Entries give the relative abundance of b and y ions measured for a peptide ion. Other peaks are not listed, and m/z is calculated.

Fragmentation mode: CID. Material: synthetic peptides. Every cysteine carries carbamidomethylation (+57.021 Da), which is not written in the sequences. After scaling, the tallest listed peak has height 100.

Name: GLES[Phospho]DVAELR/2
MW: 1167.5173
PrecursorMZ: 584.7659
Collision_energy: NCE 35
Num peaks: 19
171.113 3 b(2)
175.119 16 y(1)
288.203 72 y(2)
294.179 2 y(5)^2+
300.155 10 b(3)
351.693 1 y(6)^2+
417.246 64 y(3)
435.192 9 y(7)^2+
467.154 6 b(4)
488.283 100 y(4)
499.713 63 y(8)^2+
556.255 88 y(9)^2+
681.249 15 b(6)
702.378 13 y(6)
752.286 18 b(7)
869.376 21 y(7)
881.329 24 b(8)
994.413 24 b(9)
998.419 6 y(8)

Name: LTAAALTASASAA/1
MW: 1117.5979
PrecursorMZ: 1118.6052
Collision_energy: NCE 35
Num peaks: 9
541.334 5 b(6)
642.382 3 b(7)
691.362 3 y(8)
713.419 21 b(8)
800.451 16 b(9)
871.488 45 b(10)
904.473 5 y(11)
958.520 50 b(11)
1029.557 100 b(12)

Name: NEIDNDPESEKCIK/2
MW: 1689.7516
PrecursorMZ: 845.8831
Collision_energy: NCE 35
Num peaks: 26
244.093 2 b(2)
357.177 10 b(3)
420.228 5 y(3)
472.204 4 b(4)
495.750 5 y(8)^2+
548.323 7 y(4)
586.247 2 b(5)
610.285 7 y(10)^2+
667.798 8 y(11)^2+
677.365 2 y(5)
701.274 27 b(6)
716.288 2 b(12)^2+
724.340 23 y(12)^2+
764.397 10 y(6)
788.862 3 y(13)^2+
893.440 2 y(7)
927.369 2 b(8)
990.492 100 y(8)
1105.519 8 y(9)
1143.444 4 b(10)
1219.562 13 y(10)
1271.539 2 b(11)
1334.589 15 y(11)
1431.569 1 b(12)
1447.673 3 y(12)
1544.653 4 b(13)

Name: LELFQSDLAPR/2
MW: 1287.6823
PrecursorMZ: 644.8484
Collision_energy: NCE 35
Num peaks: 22
243.134 55 b(2)
272.172 100 y(2)
343.209 81 y(3)
356.218 39 b(3)
393.709 7 y(7)^2+
456.293 29 y(4)
467.243 11 y(8)^2+
503.286 29 b(4)
523.785 50 y(9)^2+
571.320 44 y(5)
588.306 31 y(10)^2+
631.345 50 b(5)
658.352 96 y(6)
718.377 10 b(6)
786.410 95 y(7)
833.404 18 b(7)
933.479 91 y(8)
946.488 51 b(8)
1017.525 91 b(9)
1046.563 80 y(9)
1114.578 1 b(10)
1175.605 2 y(10)

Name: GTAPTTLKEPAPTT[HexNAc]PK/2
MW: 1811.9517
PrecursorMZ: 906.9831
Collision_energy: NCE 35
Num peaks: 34
327.166 3 b(4)
385.724 6 b(8)^2+
428.214 1 b(5)
450.245 5 b(9)^2+
529.262 12 b(6)
582.817 6 b(12)^2+
586.314 2 y(9)^2+
633.340 3 b(13)^2+
642.346 50 b(7)
642.856 10 y(10)^2+
649.340 6 y(4)
693.380 11 y(11)^2+
743.904 2 y(12)^2+
746.393 38 y(5)
770.441 27 b(8)
785.404 7 b(14)^2+
792.430 100 y(13)^2+
817.430 10 y(6)
827.949 24 y(14)^2+
833.930 4 b(15)^2+
878.472 6 y(15)^2+
899.483 43 b(9)
914.483 45 y(7)
996.536 5 b(10)
1043.526 86 y(8)
1067.573 72 b(11)
1164.626 4 b(12)
1171.620 93 y(9)
1265.674 14 b(13)
1284.705 28 y(10)
1385.752 13 y(11)
1486.800 3 y(12)
1569.801 19 b(14)
1583.853 4 y(13)

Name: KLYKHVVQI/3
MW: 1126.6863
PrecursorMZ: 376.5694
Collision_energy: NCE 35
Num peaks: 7
132.102 7 y(1)
242.186 1 b(2)
260.160 1 y(2)
359.229 2 y(3)
385.240 2 b(6)^2+
434.774 7 b(7)^2+
498.803 100 b(8)^2+

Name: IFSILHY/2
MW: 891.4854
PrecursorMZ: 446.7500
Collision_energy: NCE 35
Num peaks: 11
182.081 4 y(1)
261.160 42 b(2)
319.140 2 y(2)
348.192 4 b(3)
356.213 4 b(6)^2+
390.208 1 y(6)^2+
432.224 8 y(3)
545.308 5 y(4)
632.340 100 y(5)
711.419 4 b(6)
779.409 9 y(6)

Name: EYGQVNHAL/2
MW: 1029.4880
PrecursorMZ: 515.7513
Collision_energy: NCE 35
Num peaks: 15
203.139 3 y(2)
293.113 5 b(2)
340.198 17 y(3)
341.188 5 y(6)^2+
350.135 2 b(3)
369.698 16 y(7)^2+
450.204 7 b(8)^2+
451.230 6 y(8)^2+
454.241 94 y(4)
478.193 3 b(4)
553.309 100 y(5)
577.262 4 b(5)
681.368 3 y(6)
738.389 24 y(7)
899.401 1 b(8)

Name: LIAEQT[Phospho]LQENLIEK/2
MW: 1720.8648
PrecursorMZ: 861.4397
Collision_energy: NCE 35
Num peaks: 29
276.155 10 y(2)
298.213 6 b(3)
389.239 23 y(3)
427.255 14 b(4)
437.237 4 y(7)^2+
493.779 7 y(8)^2+
502.324 15 y(4)
555.314 17 b(5)
584.286 8 y(9)^2+
616.366 56 y(5)
648.316 6 y(10)^2+
712.837 29 y(11)^2+
736.328 17 b(6)
745.409 100 y(6)
748.356 75 y(12)^2+
804.898 29 y(13)^2+
849.412 22 b(7)
873.468 80 y(7)
977.470 18 b(8)
986.552 33 y(8)
1106.513 15 b(9)
1167.566 35 y(9)
1220.556 18 b(10)
1295.624 8 y(10)
1333.640 29 b(11)
1424.667 7 y(11)
1446.724 23 b(12)
1495.704 12 y(12)
1575.767 13 b(13)

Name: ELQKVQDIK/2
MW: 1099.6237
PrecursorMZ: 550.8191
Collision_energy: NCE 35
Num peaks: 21
243.134 10 b(2)
260.197 4 y(2)
299.682 3 b(5)^2+
363.711 1 b(6)^2+
365.727 2 y(6)^2+
371.193 19 b(3)
375.224 3 y(3)
421.224 62 b(7)^2+
429.756 35 y(7)^2+
477.766 15 b(8)^2+
486.298 37 y(8)^2+
499.287 5 b(4)
503.282 40 y(4)
598.356 6 b(5)
602.351 5 y(5)
726.414 3 b(6)
730.446 73 y(6)
841.441 14 b(7)
858.504 100 y(7)
954.525 38 b(8)
971.588 6 y(8)

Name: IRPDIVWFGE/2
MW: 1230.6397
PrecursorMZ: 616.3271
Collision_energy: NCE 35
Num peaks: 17
205.082 16 y(2)
270.192 15 b(2)
352.150 40 y(3)
440.756 9 b(7)^2+
482.272 4 b(4)
514.290 75 b(8)^2+
538.230 46 y(4)
542.801 31 b(9)^2+
559.785 7 y(9)^2+
595.356 32 b(5)
637.298 23 y(5)
694.425 92 b(6)
750.382 3 y(6)
880.504 100 b(7)
962.462 39 y(8)
1027.572 48 b(8)
1084.594 14 b(9)

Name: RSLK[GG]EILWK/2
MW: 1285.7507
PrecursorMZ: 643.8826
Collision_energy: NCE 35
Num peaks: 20
244.140 1 b(2)
300.185 5 b(4)^2+
333.192 33 y(2)
357.224 4 b(3)
421.248 3 b(6)^2+
446.276 14 y(3)
477.790 10 b(7)^2+
522.316 2 y(7)^2+
559.360 16 y(4)
565.832 2 y(8)^2+
570.830 29 b(8)^2+
599.362 11 b(4)
688.403 4 y(5)
728.405 29 b(5)
841.489 29 b(6)
930.541 1 y(6)
954.573 100 b(7)
1043.625 2 y(7)
1130.657 2 y(8)
1140.652 41 b(8)

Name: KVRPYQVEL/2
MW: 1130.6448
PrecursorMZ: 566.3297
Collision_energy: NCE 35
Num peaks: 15
261.145 4 y(2)
360.213 2 y(3)
384.272 12 b(3)
386.727 4 b(6)^2+
436.261 25 b(7)^2+
488.271 4 y(4)
500.782 100 b(8)^2+
502.282 2 y(8)^2+
644.388 5 b(5)
748.388 8 y(6)
772.446 13 b(6)
871.515 25 b(7)
904.489 3 y(7)
1000.557 3 b(8)
1003.557 4 y(8)